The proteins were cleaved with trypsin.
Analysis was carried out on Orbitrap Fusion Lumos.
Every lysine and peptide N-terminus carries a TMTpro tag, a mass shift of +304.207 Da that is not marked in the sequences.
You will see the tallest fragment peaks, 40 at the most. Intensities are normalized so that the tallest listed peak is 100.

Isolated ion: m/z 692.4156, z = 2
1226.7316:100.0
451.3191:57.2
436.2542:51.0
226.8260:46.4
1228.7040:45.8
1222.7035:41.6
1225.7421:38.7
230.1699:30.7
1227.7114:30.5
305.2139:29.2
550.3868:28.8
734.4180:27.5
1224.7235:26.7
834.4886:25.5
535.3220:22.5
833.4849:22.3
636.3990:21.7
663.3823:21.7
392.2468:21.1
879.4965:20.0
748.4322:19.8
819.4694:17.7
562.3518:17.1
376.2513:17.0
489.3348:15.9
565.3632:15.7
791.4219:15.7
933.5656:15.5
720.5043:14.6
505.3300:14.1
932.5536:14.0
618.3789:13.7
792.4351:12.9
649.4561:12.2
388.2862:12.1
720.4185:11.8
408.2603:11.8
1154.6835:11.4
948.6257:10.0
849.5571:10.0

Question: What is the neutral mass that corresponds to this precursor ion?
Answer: 1382.817 Da, i.e. (m/z − 1.00728) × 2.

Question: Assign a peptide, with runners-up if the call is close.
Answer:
#1 SLGWANK: almost certain, 99%

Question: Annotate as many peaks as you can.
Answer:
305.2139  tag ion
392.2468  b1
451.3191  y1
505.3300  b2
562.3518  b3
565.3632  y2
636.3990  y3
748.4322  b4
819.4694  b5
879.4965  y5

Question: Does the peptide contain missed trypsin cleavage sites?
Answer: No, none.

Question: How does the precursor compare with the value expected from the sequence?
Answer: Referenced to the computed m/z of 692.4156, the error is -0.1 ppm.